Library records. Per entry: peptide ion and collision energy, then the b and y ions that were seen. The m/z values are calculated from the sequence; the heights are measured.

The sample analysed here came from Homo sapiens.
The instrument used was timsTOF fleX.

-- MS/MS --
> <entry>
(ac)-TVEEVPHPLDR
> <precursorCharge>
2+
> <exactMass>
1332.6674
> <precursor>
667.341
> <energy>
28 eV
243.13 | 857 b2
372.18 | 796 b3
403.23 | 765 y3
500.28 | 979 y4
637.34 | 735 y5
931.45 | 490 b8
1044.54 | 1000 b9
1091.55 | 551 y9

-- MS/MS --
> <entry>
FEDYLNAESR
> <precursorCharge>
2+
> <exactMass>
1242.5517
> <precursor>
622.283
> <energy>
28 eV
262.15 | 399 y2
277.12 | 342 b2
391.19 | 373 y3
392.15 | 798 b3
462.23 | 307 y4
555.21 | 671 b4
576.27 | 842 y5
668.29 | 307 b5
689.36 | 855 y6
782.34 | 342 b6
852.42 | 482 y7
853.37 | 237 b7
967.45 | 1000 y8
982.42 | 48 b8
1069.45 | 237 b9
1096.49 | 219 y9

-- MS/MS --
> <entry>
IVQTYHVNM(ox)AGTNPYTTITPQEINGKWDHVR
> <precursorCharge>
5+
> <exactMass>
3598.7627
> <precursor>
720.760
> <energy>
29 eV
213.16 | 627 b2
526.27 | 679 y4
723.35 | 1000 b13++
739.88 | 485 y12++
790.40 | 478 y13++
897.47 | 694 y15++
897.47 | 90 y7
903.93 | 433 b16++
947.99 | 873 y16++
1011.51 | 448 y8
1124.60 | 463 y9

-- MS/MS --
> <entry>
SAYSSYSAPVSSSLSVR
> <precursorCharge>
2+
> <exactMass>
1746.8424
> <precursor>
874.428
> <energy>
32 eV
322.14 | 475 b3
409.17 | 394 b4
474.30 | 976 y4
659.27 | 451 b6
735.40 | 434 y7
746.30 | 344 b7
817.34 | 361 b8
914.39 | 1000 b9
931.52 | 598 y9
1002.56 | 320 y10
1089.59 | 426 y11
1252.65 | 426 y12
1387.64 | 246 b14

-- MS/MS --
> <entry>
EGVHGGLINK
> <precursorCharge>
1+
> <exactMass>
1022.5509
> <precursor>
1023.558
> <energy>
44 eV
480.22 | 812 b5
537.24 | 781 b6
601.37 | 281 y6
650.33 | 1000 b7
738.43 | 688 y7
763.41 | 1000 b8
877.45 | 781 b9
894.52 | 938 y9

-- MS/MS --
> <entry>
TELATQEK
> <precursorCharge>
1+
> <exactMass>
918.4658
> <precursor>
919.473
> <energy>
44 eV
404.21 | 840 y3
505.26 | 1000 y4
576.30 | 490 y5
644.33 | 550 b6
689.38 | 690 y6
773.37 | 710 b7

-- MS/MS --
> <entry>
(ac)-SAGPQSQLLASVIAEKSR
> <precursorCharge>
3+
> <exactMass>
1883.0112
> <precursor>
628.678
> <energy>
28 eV
519.29 | 1000 y4
537.32 | 607 y10++
590.33 | 482 y5
765.44 | 759 y14++
811.39 | 384 b8
924.48 | 473 b9
960.55 | 366 y9

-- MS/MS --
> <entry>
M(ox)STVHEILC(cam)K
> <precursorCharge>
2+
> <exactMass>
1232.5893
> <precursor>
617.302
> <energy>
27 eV
307.14 | 1000 y2
336.12 | 850 b3
420.23 | 450 y3
533.31 | 763 y4
662.35 | 300 y5
701.29 | 525 b6
799.41 | 538 y6
814.38 | 513 b7
898.48 | 275 y7
927.46 | 763 b8
999.53 | 500 y8
1086.56 | 562 y9
1087.49 | 250 b9

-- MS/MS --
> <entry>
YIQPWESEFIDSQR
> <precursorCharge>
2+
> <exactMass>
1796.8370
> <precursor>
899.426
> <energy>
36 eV
277.15 | 867 b2
390.21 | 973 y3
405.21 | 827 b3
505.24 | 600 y4
618.32 | 1000 y5
688.35 | 693 b5
765.39 | 920 y6
817.39 | 907 b6
894.43 | 307 y7
904.42 | 1000 b7
981.46 | 253 y8
1110.51 | 347 y9
1393.64 | 120 y11

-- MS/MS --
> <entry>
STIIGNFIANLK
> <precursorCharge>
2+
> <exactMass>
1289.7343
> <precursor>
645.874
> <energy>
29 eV
260.20 | 399 y2
302.17 | 528 b3
374.24 | 270 y3
415.26 | 360 b4
445.28 | 494 y4
472.28 | 259 b5
558.36 | 337 y5
705.43 | 298 y6
733.39 | 180 b7
819.47 | 371 y7
846.47 | 124 b8
876.49 | 1000 y8
989.58 | 736 y9
1031.55 | 253 b10
1102.66 | 326 y10

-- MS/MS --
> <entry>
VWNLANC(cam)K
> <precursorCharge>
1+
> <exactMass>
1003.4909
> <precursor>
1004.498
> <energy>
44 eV
307.14 | 830 y2
421.19 | 490 y3
492.22 | 1000 y4
513.28 | 210 b4
584.32 | 470 b5
605.31 | 410 y5
719.35 | 620 y6
858.39 | 370 b7

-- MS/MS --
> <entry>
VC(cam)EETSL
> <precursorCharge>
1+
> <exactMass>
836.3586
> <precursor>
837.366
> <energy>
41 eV
389.15 | 829 b3
449.22 | 430 y4
518.19 | 583 b4
578.27 | 399 y5
619.24 | 418 b5
706.27 | 1000 b6
738.30 | 494 y6

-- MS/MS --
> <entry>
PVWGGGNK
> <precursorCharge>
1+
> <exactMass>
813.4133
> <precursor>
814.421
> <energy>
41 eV
375.20 | 333 y4
432.22 | 533 y5
497.25 | 100 b5
554.27 | 855 b6
618.30 | 1000 y6
668.32 | 489 b7
717.37 | 689 y7